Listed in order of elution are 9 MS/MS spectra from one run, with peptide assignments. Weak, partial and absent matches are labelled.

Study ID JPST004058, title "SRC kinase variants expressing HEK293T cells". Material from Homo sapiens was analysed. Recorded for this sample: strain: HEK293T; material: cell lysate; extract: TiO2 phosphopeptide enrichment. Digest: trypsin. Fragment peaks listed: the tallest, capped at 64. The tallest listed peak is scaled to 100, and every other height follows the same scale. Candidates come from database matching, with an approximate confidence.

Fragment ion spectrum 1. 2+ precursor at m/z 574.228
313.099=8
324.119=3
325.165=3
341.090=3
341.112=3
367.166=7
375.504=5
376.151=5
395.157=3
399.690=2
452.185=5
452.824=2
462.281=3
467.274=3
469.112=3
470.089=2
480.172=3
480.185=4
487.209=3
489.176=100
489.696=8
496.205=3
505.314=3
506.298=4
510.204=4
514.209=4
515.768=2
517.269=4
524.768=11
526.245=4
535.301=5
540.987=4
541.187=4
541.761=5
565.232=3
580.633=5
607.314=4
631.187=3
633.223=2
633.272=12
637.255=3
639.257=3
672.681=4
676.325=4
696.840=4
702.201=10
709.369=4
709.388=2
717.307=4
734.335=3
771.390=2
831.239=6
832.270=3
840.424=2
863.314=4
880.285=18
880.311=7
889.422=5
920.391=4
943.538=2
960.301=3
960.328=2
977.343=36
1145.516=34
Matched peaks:
- y7^2+, 489.176
- y7, 977.343
- y6, 880.285
- internal PY(+79.97)SC(+57.02)NE, 831.239
- y7-H2O^2+, 480.172
- y5, 637.255
- precursor-H2O^2+, 565.232
- y7-NH3, 960.328
Putative peptide: GLPY(+79.97)SC(+57.02)NEK
Est. probability: 0.90
Modified residues: phosphorylation on Y4 and carbamidomethylation on C6 | Calculated mass: 1146.4417 Da

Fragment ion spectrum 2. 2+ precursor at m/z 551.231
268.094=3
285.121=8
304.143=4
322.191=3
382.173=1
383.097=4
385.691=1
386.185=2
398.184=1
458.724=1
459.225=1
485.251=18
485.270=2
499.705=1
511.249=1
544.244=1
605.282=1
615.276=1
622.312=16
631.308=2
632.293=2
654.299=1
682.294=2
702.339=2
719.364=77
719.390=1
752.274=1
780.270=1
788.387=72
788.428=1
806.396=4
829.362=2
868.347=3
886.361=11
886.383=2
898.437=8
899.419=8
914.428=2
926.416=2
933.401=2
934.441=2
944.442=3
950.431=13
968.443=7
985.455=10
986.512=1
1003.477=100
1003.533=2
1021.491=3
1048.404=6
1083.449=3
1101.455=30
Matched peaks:
- y5, 719.364
- y6-H3PO4, 788.387
- precursor, 1101.455
- y3, 485.251
- y4, 622.312
- y6, 886.361
- b3-H3PO4, 285.121
- b3, 383.097
- y2, 322.191
- y6-H2O, 868.347
- b6-H3PO4, 682.294
- b7-H3PO4, 829.362
- y5-NH3, 702.339
- b4-H3PO4, 382.173
- b6, 780.270
- a6, 752.274
- y7-H3PO4^2+, 458.724
- y4-NH3, 605.282
- internal PHY, 398.184
Putative peptide: SQS(+79.97)PHYFR
Est. probability: 0.99
Modified residues: phosphorylation on S3 | Calculated mass: 1100.4441 Da

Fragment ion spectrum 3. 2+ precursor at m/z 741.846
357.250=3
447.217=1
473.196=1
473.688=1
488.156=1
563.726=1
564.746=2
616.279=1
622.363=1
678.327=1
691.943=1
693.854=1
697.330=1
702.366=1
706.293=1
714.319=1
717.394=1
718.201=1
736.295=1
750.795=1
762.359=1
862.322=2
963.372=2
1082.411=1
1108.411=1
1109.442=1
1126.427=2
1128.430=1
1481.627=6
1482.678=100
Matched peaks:
- precursor, 1482.678
- y3, 357.250
- b7, 963.372
- b6, 862.322
- b8, 1126.427
- b8^2+, 563.726
- b8-H2O, 1108.411
- y6-H2O, 717.394
Putative peptide: YRGQY(+79.97)NTYPIK
Est. probability: 0.70
Runners-up: Y(+79.97)RGQYNTYPIK (confidence 0.15)

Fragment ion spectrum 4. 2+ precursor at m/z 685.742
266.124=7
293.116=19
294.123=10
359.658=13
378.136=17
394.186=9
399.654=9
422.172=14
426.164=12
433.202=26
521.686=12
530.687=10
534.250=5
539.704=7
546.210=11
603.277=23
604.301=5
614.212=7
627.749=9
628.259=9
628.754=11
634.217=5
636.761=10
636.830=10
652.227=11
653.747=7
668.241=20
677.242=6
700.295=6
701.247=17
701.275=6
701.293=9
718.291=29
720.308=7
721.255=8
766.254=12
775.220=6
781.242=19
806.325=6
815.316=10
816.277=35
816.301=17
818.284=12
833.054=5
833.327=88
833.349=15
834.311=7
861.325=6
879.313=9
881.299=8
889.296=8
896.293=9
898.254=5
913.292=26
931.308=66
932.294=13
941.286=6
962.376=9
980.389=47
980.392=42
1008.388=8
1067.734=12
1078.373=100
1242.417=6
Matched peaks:
- y8, 1078.373
- y7-H3PO4, 833.327
- y7, 931.308
- y8-H3PO4, 980.392
- y6, 816.277
- y6-H3PO4, 718.291
- y3, 433.202
- y7-H2O, 913.292
- y5-H3PO4, 603.277
- b2, 293.116
- y5, 701.247
- b3-H2O, 422.172
- y6-H3PO4^2+, 359.658
- internal YFD, 426.164
- b5-H2O, 652.227
- y8-H2O^2+, 530.687
- precursor-H3PO4^2+, 636.761
- precursor-NH3^2+, 677.242
- y4, 534.250
Putative peptide: EYFDDS(+79.97)TEER
Est. probability: 0.85
Runners-up: EYFDDST(+79.97)EER (confidence 0.15)
Modified residues: phosphorylation on S6 | Calculated mass: 1369.4711 Da

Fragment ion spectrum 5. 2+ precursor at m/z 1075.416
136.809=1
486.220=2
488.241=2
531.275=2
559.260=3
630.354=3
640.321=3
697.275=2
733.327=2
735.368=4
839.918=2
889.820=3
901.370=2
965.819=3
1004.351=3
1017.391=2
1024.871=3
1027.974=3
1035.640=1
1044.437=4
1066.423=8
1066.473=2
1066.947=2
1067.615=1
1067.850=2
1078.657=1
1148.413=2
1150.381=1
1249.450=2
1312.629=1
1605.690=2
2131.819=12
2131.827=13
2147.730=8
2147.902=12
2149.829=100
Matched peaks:
- precursor-H2O^2+, 1066.423
- b7-H2O, 640.321
- y10, 1249.450
- y9, 1148.413
- y4, 488.241
- b8, 901.370
- y6, 733.327
Putative peptide: VGSESVVY(+79.97)TGDY(+79.97)NMTPDR
Est. probability: 0.50

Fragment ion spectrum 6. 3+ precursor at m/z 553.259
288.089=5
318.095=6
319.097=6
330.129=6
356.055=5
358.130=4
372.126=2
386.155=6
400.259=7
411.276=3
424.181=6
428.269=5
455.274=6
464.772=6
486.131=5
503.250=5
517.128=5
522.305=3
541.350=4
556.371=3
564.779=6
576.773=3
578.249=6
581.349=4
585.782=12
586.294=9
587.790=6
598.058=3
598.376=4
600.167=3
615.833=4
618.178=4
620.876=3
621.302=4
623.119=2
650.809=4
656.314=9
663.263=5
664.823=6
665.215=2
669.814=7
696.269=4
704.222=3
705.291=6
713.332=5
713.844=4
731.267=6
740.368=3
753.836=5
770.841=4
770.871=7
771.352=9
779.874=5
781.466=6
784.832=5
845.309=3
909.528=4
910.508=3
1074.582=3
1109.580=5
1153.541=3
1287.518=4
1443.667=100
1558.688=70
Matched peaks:
- y12, 1443.667
- y13, 1558.688
- y9^2+, 585.782
- y11-NH3^2+, 656.314
- y11^2+, 664.823
- y8-H2O^2+, 455.274
- internal DDS, 318.095
- y7-NH3, 781.466
- b3, 330.129
- y12-H2O^2+, 713.332
- internal DSAY(+79.97), 517.128
- y3, 428.269
- y5-NH3, 581.349
- y5, 598.376
- y4, 541.350
- y10^2+, 621.302
- y8-H2O, 909.528
- y13-H2O^2+, 770.841
- y8-NH3, 910.508
- y9-NH3, 1153.541
- y9-H2O^2+, 576.773
Putative peptide: VDDSAY(+79.97)ESLGLRPR
Est. probability: 0.98
Modified residues: phosphorylation on Y6 | Calculated mass: 1656.7509 Da

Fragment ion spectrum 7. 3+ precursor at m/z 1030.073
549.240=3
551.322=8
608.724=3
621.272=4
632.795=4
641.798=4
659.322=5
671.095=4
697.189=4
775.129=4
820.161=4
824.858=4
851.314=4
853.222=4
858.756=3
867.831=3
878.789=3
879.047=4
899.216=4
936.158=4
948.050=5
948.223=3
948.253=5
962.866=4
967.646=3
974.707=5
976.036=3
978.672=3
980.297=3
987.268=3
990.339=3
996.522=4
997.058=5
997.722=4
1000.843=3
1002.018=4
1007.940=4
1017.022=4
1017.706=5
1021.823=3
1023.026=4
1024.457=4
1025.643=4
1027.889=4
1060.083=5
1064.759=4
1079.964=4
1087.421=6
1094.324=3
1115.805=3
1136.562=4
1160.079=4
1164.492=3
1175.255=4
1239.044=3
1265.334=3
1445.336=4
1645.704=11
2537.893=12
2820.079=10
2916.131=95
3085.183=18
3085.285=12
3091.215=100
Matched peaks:
- y24, 2916.131
- y20, 2537.893
- b6, 551.322
- y8-H2O, 1087.421
- y15^2+, 962.866
- b11, 1164.492
Putative peptide: TAPPALPTGY(+79.97)DSEEEEESRPMSY(+79.97)DEK
Est. probability: 0.15
Runners-up: TAPPALPTGY(+79.97)DSEEEEESRPMS(+79.97)YDEK (confidence 0.15); TAPPALPTGY(+79.97)DS(+79.97)EEEEESRPMSYDEK (confidence 0.10); TAPPALPTGY(+79.97)DSEEEEES(+79.97)RPMSYDEK (confidence 0.10)

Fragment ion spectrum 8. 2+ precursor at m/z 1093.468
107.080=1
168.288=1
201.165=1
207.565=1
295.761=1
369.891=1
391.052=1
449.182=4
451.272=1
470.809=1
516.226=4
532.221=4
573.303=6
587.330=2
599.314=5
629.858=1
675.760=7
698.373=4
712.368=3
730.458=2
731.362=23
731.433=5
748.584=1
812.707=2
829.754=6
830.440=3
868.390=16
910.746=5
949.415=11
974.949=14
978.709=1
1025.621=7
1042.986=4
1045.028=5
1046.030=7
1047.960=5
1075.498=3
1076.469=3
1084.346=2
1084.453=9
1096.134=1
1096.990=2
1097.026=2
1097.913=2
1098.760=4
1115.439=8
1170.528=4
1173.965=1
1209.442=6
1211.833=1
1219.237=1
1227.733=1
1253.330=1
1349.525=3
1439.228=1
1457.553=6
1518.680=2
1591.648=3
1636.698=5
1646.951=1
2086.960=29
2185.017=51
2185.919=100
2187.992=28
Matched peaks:
- precursor, 2185.919
- y7, 731.362
- precursor-H2O^2+, 1084.453
- b11, 1209.442
- y15, 1636.698
- b4, 449.182
- b5-H2O, 532.221
- y8, 830.440
Putative peptide: AS(+79.97)PITNDGEDEFVPSDGLDK
Est. probability: 0.90
Modified residues: phosphorylation on S2 | Calculated mass: 2184.9100 Da

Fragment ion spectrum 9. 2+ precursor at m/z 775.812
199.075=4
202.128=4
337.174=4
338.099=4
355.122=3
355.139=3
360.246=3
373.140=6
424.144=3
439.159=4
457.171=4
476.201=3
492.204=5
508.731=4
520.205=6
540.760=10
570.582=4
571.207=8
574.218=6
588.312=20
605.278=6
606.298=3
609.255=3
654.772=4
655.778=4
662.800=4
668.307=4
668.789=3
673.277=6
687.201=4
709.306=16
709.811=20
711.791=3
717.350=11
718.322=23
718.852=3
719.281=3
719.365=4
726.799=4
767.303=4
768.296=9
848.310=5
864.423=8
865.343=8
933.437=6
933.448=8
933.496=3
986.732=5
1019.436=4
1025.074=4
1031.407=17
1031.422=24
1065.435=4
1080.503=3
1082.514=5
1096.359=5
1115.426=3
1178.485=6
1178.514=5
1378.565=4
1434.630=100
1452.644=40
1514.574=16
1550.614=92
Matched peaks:
- precursor, 1550.614
- y8, 1031.422
- y5, 588.312
- y6, 717.350
- y9-H3PO4^2+, 540.760
- b7-H3PO4, 865.343
- y7, 864.423
- b3, 373.140
- y10-H3PO4^2+, 605.278
- y8-H3PO4, 933.437
- b4, 520.205
- y9, 1178.485
- precursor-NH3^2+, 767.303
- b5, 687.201
- y9-H3PO4, 1080.503
- b3-H2O, 355.122
Putative peptide: ENEFS(+79.97)FEDNAIR
Est. probability: 0.99
Modified residues: phosphorylation on S5 | Calculated mass: 1549.6086 Da